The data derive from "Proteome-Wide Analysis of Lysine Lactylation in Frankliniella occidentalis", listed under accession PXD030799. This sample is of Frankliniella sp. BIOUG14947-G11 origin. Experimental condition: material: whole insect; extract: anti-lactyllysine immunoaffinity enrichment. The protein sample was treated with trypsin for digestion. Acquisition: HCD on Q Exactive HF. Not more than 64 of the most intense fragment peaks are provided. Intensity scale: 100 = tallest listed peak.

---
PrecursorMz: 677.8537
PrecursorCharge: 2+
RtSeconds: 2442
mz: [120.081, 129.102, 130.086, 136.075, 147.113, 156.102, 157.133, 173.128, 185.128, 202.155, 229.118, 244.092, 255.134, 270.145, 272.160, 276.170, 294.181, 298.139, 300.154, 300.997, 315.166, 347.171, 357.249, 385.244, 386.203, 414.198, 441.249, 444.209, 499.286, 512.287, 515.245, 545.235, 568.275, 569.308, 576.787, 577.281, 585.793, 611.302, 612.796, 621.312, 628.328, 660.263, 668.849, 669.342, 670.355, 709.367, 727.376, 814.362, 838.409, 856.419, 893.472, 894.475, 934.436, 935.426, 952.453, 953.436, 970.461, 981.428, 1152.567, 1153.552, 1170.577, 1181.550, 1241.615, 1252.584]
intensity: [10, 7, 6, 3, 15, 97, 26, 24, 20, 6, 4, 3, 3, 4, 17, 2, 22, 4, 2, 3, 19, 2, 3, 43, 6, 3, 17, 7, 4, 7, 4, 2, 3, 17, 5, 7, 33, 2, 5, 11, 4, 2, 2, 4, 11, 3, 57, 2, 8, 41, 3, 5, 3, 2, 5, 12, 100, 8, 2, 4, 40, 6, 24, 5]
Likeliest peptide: IAK[Lactyl]NEGTGAFFK
Confidence in the match: 0.90
Modified residues: lactylation on K3 | Formula: C62H95N15O19 | Monoisotopic mass: 1353.6929 Da | Precursor error: -0.0 ppm | Backbone bonds with an ion: 11 of 11 | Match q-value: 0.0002 | Measured neutral mass: 1353.693 Da | Order not fixed by the main ion series: none
Annotation: 147.113 [y1], 294.181 [y2], 441.249 [y3], 512.287 [y4], 569.308 [y5], 670.355 [y6], 727.376 [y7], 856.419 [y8], 970.461 [y9], 1170.577 [y10], 585.793 [y10++], 1241.615 [y11], 621.312 [y11++], 185.128 [b2], 385.244 [b3], 499.286 [b4], 628.328 [b5], 129.102 [y1-H2O], 130.086 [y1-NH3], 276.170 [y2-H2O], 709.367 [y7-H2O], 838.409 [y8-H2O], 952.453 [y9-H2O], 953.436 [y9-NH3], 1152.567 [y10-H2O], 1153.552 [y10-NH3], 576.787 [y10-H2O++], 577.281 [y10-NH3++], 612.796 [y11-NH3++], 611.302 [b5-NH3], 157.133 [a2], 357.249 [a3], 668.849 [precursor-H2O++], 669.342 [precursor-NH3++], 244.092 [internal NE], 272.160 [internal AK[Lactyl]], 315.166 [internal K[Lactyl]N], 386.203 [internal AK[Lactyl]N], 444.209 [internal K[Lactyl]NE], 515.245 [internal AK[Lactyl]NE], 120.081 [imm F]